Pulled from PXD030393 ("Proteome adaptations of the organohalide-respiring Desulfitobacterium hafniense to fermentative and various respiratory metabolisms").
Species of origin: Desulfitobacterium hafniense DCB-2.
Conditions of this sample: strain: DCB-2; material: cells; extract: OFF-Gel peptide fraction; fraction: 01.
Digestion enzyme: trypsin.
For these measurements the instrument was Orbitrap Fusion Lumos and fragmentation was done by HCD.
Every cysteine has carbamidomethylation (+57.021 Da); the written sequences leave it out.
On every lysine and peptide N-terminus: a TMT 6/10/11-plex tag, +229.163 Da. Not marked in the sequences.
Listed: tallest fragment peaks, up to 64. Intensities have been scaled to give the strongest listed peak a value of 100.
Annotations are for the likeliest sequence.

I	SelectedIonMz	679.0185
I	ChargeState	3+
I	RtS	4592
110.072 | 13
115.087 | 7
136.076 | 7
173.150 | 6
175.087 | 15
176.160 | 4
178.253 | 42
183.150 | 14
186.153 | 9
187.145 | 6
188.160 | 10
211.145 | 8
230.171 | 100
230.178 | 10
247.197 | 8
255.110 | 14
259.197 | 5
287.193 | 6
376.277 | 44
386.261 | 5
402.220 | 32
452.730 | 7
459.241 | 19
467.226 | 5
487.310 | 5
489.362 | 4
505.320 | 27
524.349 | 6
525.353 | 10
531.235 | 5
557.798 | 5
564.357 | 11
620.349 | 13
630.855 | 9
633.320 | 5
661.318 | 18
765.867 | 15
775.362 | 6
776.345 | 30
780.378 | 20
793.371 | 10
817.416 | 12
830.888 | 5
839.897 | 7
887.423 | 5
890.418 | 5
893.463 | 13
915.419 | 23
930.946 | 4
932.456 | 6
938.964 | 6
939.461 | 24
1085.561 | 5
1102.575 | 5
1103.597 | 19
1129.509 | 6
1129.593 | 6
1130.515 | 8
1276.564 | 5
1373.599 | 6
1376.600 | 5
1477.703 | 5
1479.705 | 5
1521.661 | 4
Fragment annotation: 376.277 is y1 | 505.320 is y2 | 620.349 is y3 | 780.378 is y4 | 893.463 is y5 | 1103.597 is y7 | 817.416 is y11++ | 287.193 is b1 | 402.220 is b2 | 459.241 is b3 | 661.318 is b4 | 776.345 is b5 | 765.867 is b11++ | 487.310 is y2-H2O | 915.419 is b6-NH3 | 259.197 is a1 | 633.320 is a4 | 531.235 is int(GW[Oxidation]DR) | 230.171 is intact tag
Putative peptide: GDGW[Oxidation]DRPILCDEK 90%
Calculated monoisotopic mass: 2034.0246 Da
Precursor mass error: +4.4 ppm
Intensity explained: 52%
Cleavages seen: 11 of 12
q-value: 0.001
Taxon: Desulfitobacterium hafniense
Observed mass: 2034.034 Da
Order taken from the database: P7-I8